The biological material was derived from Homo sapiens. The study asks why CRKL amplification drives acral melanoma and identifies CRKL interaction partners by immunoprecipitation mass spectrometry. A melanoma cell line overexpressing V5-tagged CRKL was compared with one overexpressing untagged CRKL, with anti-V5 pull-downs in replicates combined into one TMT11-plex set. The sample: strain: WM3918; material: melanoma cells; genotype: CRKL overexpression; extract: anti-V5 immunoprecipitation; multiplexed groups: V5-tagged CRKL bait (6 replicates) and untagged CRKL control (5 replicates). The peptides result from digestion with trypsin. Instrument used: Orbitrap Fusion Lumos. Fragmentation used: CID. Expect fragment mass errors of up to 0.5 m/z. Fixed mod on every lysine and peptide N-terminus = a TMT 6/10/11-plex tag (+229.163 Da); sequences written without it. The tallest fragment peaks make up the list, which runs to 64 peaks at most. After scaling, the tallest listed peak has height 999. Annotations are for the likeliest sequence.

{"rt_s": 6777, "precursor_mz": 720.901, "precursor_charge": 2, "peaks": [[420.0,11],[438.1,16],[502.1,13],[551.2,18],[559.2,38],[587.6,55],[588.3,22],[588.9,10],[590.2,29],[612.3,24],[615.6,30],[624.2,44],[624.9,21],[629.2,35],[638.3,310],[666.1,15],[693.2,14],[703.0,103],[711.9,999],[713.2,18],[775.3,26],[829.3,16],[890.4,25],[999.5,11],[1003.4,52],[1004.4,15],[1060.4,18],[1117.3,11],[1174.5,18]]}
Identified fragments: 438.1 (y5+); 612.3 (b4+); 775.3 (b5+ +Y); 890.4 (b6+ +D); 1003.4 (b7+ +L); 711.9 (prec-H2O++); 1004.4 (b7+ M+1)
Proposed peptide: VIAVYDLGGGTF
Confidence in the match: firm
Elemental formula: C65[13C]4H106N13[15N]O19
Monoisotopic mass: 1439.7863 Da
Bonds covered: 4 of 11
Source protein: Stress-70 protein, mitochondrial (HSPA9, P38646)
Residues: 239-250
Protein's organism: Homo sapiens
Peptide ends: one end was not made by the enzyme
Residues whose order the peaks leave open: V1-V4, G8-F12